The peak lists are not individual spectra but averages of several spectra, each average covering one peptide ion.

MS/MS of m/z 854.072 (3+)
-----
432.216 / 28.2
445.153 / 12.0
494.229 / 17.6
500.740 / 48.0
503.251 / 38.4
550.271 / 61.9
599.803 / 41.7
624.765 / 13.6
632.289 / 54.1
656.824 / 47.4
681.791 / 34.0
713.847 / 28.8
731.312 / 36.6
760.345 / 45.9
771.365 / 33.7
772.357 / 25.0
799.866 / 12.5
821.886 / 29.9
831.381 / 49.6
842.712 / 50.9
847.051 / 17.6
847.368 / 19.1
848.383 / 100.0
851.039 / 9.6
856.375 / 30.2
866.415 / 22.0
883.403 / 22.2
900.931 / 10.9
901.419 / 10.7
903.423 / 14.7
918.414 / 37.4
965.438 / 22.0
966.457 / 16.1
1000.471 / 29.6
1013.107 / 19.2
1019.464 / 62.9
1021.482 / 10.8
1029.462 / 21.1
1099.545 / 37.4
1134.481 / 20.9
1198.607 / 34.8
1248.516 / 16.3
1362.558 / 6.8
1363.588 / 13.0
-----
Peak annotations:
mz,ion
432.216,y3 +EQR
503.251,y4 +A
632.289,y5 +E
760.345,y6 +Q
831.381,y7 +A
918.414,y8 +S
1019.464,y9 +T
1134.481,y10 +D
1248.516,y11 +N
624.765,y11 2+
1362.558,y12 +N
681.791,y12 2+
731.312,y13 2+ +V
901.419,y17 2+
1000.471,b10
500.740,b10 2+
1099.545,b11 +V
550.271,b11 2+
1198.607,b12 +V
599.803,b12 2+
656.824,b13 2+ +N
713.847,b14 2+ +N
771.365,b15 2+ +D
821.886,b16 2+ +T
900.931,b18 2+ +SA
1029.462,b20 2+ +QE
856.375,b17-H2O 2+
848.383,parent-NH3 3+
Top candidate: LGNYHSSVAAVVNNDTSAQEAEQR - very strong, 99%
Modifications: none | Monoisotopic mass: 2559.1950 Da | Share of listed intensity explained: 77% | Backbone bonds with an ion: 13 of 23 | Order taken from the database: L1-S7, V8-A10, E22-R24

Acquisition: Taxonomy: Zea mays. Fragmentation by CID.